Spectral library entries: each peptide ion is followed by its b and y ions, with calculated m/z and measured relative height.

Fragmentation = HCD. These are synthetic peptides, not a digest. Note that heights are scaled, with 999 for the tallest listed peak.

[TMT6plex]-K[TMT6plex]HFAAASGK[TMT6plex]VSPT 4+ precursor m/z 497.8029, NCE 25
BEGIN PEAKS
Mz=217.118; intensity=280; assignment=y2
Mz=304.150; intensity=50; assignment=y3
Mz=338.548; intensity=10; assignment=b5(3+)
Mz=362.227; intensity=10; assignment=b6(3+)
Mz=471.800; intensity=10; assignment=b4(2+)
Mz=507.318; intensity=20; assignment=b5(2+)
Mz=529.331; intensity=160; assignment=b9(3+)
Mz=542.837; intensity=30; assignment=b6(2+)
Mz=562.354; intensity=320; assignment=b10(3+)
Mz=586.353; intensity=20; assignment=b7(2+)
Mz=591.364; intensity=999; assignment=b11(3+)
END PEAKS

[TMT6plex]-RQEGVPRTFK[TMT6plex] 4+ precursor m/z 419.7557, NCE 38
BEGIN PEAKS
Mz=193.639; intensity=100; assignment=b1(2+)
Mz=257.669; intensity=30; assignment=b2(2+)
Mz=293.187; intensity=40; assignment=y5(3+)
Mz=322.190; intensity=180; assignment=b3(2+)
Mz=350.701; intensity=230; assignment=b4(2+)
Mz=351.544; intensity=150; assignment=b7(3+)
Mz=376.276; intensity=999; assignment=y1
Mz=385.226; intensity=40; assignment=b8(3+)
Mz=400.235; intensity=470; assignment=b5(2+)
Mz=434.249; intensity=70; assignment=b9(3+)
Mz=439.276; intensity=829; assignment=y5(2+)
Mz=448.761; intensity=60; assignment=b6(2+)
Mz=517.321; intensity=460; assignment=y7(2+)
Mz=523.344; intensity=360; assignment=y2
Mz=581.843; intensity=150; assignment=y8(2+)
Mz=624.392; intensity=240; assignment=y3
Mz=645.872; intensity=90; assignment=y9(2+)
Mz=650.870; intensity=50; assignment=b9(2+)
Mz=700.394; intensity=50; assignment=b4
Mz=799.462; intensity=80; assignment=b5
END PEAKS

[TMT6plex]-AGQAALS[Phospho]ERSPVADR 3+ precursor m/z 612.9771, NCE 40
BEGIN PEAKS
Mz=175.119; intensity=999; assignment=y1
Mz=290.146; intensity=30; assignment=y2
Mz=301.207; intensity=90; assignment=b1
Mz=358.229; intensity=50; assignment=b2
Mz=361.183; intensity=70; assignment=y3
Mz=400.722; intensity=170; assignment=y7(2+)
Mz=465.244; intensity=100; assignment=y8(2+)
Mz=486.287; intensity=250; assignment=b3
Mz=557.324; intensity=470; assignment=b4
Mz=628.362; intensity=240; assignment=b5
Mz=644.336; intensity=240; assignment=y6
Mz=741.446; intensity=50; assignment=b6
Mz=800.437; intensity=40; assignment=y7
END PEAKS

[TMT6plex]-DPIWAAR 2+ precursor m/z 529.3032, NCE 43
BEGIN PEAKS
Mz=175.119; intensity=919; assignment=y1
Mz=246.156; intensity=100; assignment=y2
Mz=317.193; intensity=100; assignment=y3
Mz=345.197; intensity=999; assignment=b1
Mz=442.250; intensity=260; assignment=b2
Mz=503.272; intensity=100; assignment=y4
Mz=555.334; intensity=450; assignment=b3
Mz=616.357; intensity=30; assignment=y5
Mz=713.409; intensity=919; assignment=y6
Mz=741.413; intensity=110; assignment=b4
Mz=812.450; intensity=50; assignment=b5
Mz=883.488; intensity=10; assignment=b6
END PEAKS

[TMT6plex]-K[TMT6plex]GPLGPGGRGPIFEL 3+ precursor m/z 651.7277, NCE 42
BEGIN PEAKS
Mz=132.102; intensity=256; assignment=y1
Mz=261.145; intensity=46; assignment=y2
Mz=294.218; intensity=349; assignment=b1(2+)
Mz=322.728; intensity=999; assignment=b2(2+)
Mz=371.255; intensity=256; assignment=b3(2+)
Mz=427.797; intensity=651; assignment=b4(2+)
Mz=456.308; intensity=906; assignment=b5(2+)
Mz=504.834; intensity=70; assignment=b6(2+)
Mz=533.345; intensity=279; assignment=b7(2+)
Mz=561.855; intensity=349; assignment=b8(2+)
Mz=587.428; intensity=418; assignment=b1
Mz=618.350; intensity=116; assignment=y5
Mz=639.906; intensity=116; assignment=b9(2+)
Mz=644.450; intensity=232; assignment=b2
Mz=675.371; intensity=163; assignment=y6
Mz=716.943; intensity=93; assignment=b11(2+)
Mz=773.485; intensity=139; assignment=b12(2+)
Mz=854.586; intensity=163; assignment=b4
Mz=888.494; intensity=70; assignment=y8
Mz=911.608; intensity=139; assignment=b5
Mz=945.515; intensity=93; assignment=y9
Mz=1042.568; intensity=372; assignment=y10
Mz=1099.589; intensity=558; assignment=y11
Mz=1212.674; intensity=93; assignment=y12
Mz=1309.726; intensity=116; assignment=y13
Mz=1366.748; intensity=418; assignment=y14
END PEAKS

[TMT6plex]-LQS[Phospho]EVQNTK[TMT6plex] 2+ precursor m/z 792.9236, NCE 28
BEGIN PEAKS
Mz=343.254; intensity=999; assignment=b1
Mz=376.276; intensity=689; assignment=y1
Mz=471.313; intensity=809; assignment=b2
Mz=477.323; intensity=400; assignment=y2
Mz=591.366; intensity=529; assignment=y3
Mz=638.311; intensity=30; assignment=b3
Mz=719.425; intensity=679; assignment=y4
Mz=767.354; intensity=100; assignment=b4
Mz=818.493; intensity=430; assignment=y5
Mz=866.422; intensity=260; assignment=b5
Mz=947.536; intensity=470; assignment=y6
Mz=994.481; intensity=110; assignment=b6
Mz=1108.524; intensity=80; assignment=b7
Mz=1114.534; intensity=100; assignment=y7
Mz=1209.571; intensity=30; assignment=b8
Mz=1242.593; intensity=30; assignment=y8
END PEAKS